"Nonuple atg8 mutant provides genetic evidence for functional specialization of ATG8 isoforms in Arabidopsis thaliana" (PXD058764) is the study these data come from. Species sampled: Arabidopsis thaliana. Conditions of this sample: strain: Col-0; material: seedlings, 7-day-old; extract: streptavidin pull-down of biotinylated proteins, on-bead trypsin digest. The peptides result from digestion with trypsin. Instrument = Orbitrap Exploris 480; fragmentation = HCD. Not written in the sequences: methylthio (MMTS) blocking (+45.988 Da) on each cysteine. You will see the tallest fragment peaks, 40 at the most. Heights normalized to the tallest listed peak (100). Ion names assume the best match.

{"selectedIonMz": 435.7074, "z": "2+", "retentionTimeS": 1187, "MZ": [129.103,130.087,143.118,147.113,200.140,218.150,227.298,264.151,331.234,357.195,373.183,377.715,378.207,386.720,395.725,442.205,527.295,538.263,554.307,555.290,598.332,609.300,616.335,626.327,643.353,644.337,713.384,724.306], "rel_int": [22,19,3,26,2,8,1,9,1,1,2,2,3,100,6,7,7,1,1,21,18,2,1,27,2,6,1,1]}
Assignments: 147.11 [y1], 218.15 [y2], 331.23 [y3], 373.18 [b3], 724.31 [b6], 129.10 [y1-H2O], 130.09 [y1-NH3], 200.14 [y2-H2O], 616.34 [y6-H3PO4], 442.21 [b4-H3PO4], 555.29 [b5-H3PO4], 626.33 [b6-H3PO4], 386.72 [parent-H3PO4^2]
Top candidate: RSES[+79.9663]LAK
Probability correct: 0.95
Not ruled out: n/a
Modified residues: phosphorylation on S4
Precursor error: -0.6 ppm
Matched intensity: 79%
Bonds covered: 4 of 6
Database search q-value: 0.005
Precursor neutral mass: 869.400 Da
Residues whose order the peaks leave open: R1-E3